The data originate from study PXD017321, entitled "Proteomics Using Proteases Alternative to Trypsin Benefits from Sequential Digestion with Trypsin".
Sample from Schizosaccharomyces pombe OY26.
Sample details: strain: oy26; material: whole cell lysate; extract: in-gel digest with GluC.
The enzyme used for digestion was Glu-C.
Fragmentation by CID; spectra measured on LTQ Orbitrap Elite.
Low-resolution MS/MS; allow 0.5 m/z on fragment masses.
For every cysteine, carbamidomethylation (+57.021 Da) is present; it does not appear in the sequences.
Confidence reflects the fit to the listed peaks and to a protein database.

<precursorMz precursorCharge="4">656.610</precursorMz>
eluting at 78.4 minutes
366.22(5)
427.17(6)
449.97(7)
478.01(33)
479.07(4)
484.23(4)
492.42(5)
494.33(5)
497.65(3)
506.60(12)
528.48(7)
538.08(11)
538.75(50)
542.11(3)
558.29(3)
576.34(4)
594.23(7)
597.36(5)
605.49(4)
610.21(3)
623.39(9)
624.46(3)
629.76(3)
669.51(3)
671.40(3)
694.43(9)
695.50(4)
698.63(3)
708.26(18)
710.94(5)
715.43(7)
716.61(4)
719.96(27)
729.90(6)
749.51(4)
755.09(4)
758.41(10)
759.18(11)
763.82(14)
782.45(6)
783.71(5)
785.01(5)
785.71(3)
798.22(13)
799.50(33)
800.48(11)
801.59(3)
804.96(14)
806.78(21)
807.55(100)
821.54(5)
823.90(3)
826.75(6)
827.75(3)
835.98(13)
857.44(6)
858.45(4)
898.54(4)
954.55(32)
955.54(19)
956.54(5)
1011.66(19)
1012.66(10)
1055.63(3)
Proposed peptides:
- VIKKSLNDLPTIDMTPYAEKPIH (confidence 99%)
Formula: C119H195N29O35S
Calculated monoisotopic mass: 2622.4091 Da
Share of listed intensity explained: 42%
Backbone bonds with an ion: 12 of 22
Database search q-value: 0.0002
From protein: Ornithine aminotransferase car2 (car2, Q9P7L5)
Location: 416-438
Species: Schizosaccharomyces pombe
Annotated peaks:
366.22(5) [y3]
427.17(6) [?]
449.97(7) [?]
478.01(33) [y8++]
479.07(4) [?]
484.23(4) [?]
492.42(5) [?]
494.33(5) [y4]
497.65(3) [?]
506.60(12) [b9++]
528.48(7) [?]
538.08(11) [?]
538.75(50) [y14+++]
542.11(3) [?]
558.29(3) [?]
576.34(4) [?]
594.23(7) [?]
597.36(5) [?]
605.49(4) [?]
610.21(3) [?]
623.39(9) [y5]
624.46(3) [y5 M+1]
629.76(3) [?]
669.51(3) [b6]
671.40(3) [?]
694.43(9) [y6]
695.50(4) [y6 M+1]
698.63(3) [?]
708.26(18) [y12++]
710.94(5) [?]
715.43(7) [?]
716.61(4) [?]
719.96(27) [?]
729.90(6) [?]
749.51(4) [?]
755.09(4) [?]
758.41(10) [y13++]
759.18(11) [?]
763.82(14) [?]
782.45(6) [?]
783.71(5) [?]
785.01(5) [b14++]
785.71(3) [?]
798.22(13) [?]
799.50(33) [?]
800.48(11) [?]
801.59(3) [?]
804.96(14) [?]
806.78(21) [y14++]
807.55(100) [?]
821.54(5) [?]
823.90(3) [?]
826.75(6) [?]
827.75(3) [?]
835.98(13) [?]
857.44(6) [y7]
858.45(4) [y7 M+1]
898.54(4) [b8]
954.55(32) [y8]
955.54(19) [y8 M+1]
956.54(5) [?]
1011.66(19) [b9]
1012.66(10) [b9 M+1]
1055.63(3) [y9]